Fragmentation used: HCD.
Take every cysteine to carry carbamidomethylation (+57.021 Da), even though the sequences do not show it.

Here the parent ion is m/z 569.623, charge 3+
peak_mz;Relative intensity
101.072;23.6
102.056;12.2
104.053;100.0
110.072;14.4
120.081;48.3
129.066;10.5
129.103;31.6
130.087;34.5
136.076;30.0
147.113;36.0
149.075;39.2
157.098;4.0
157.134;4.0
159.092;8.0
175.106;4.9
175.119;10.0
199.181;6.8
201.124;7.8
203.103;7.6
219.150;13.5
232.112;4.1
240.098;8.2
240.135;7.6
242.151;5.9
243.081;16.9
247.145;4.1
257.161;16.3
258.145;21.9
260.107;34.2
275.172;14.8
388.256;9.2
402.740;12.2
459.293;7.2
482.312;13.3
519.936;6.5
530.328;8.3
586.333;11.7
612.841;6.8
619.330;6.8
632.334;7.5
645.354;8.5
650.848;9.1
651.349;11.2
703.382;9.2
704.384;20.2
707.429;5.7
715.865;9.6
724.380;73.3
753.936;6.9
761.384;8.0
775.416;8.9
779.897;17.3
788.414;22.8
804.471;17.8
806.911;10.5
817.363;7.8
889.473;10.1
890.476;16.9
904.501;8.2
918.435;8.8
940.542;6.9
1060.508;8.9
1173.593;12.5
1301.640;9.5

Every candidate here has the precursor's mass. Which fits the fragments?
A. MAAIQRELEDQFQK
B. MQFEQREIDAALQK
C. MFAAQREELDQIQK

B fits best.

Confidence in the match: 99%
Fragment annotation: y(1) (147.11), y(2) (275.17), y(3) (388.26), y(4) (459.29), y(5) (530.33), y(6) (645.35), y(11)(2+) (650.85), y(12)(2+) (724.38), y(13)(2+) (788.41), b(2) (260.11), y(1)-H2O (129.10), y(1)-NH3 (130.09), y(2)-H2O (257.16), y(2)-NH3 (258.15), y(12)-NH3(2+) (715.87), y(13)-NH3(2+) (779.90), b(2)-NH3 (243.08), a(2) (232.11), internal LQ (242.15), immonium Q (101.07), immonium E (102.06), immonium M (104.05), immonium F (120.08), y(11)(2+) isotope (651.35)